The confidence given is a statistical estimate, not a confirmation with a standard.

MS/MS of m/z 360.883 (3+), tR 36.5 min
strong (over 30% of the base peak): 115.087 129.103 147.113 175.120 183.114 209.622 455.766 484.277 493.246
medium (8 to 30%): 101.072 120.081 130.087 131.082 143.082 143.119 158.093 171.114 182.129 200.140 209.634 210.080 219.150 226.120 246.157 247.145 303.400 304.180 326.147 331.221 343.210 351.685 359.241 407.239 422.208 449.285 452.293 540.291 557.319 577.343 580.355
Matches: {"LGPQKPERR": "99%"}
Modifications: none
Formula: C46H81N17O13
Calculated monoisotopic mass: 1079.6200 Da
Matched intensity: 36%
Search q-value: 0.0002
Protein's organism: Drosophila melanogaster
Residues the ladder does not order: P6-E7
Peak labels: 101.072 -> Imm-Q | 143.119 -> a2 | 158.093 -> y1-NH3 | 171.114 -> b2 | 175.120 -> y1 | 304.180 -> y7+++ | 331.221 -> y2 | 343.210 -> y5++ | 407.239 -> y6++ | 455.766 -> y7++ | 484.277 -> y8++ | 540.291 -> y4-NH3 | 557.319 -> y4

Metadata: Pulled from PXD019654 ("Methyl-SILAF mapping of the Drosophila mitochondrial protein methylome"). Sample species: Drosophila melanogaster. Protein digestion was performed with trypsin. Fragmentation method: HCD.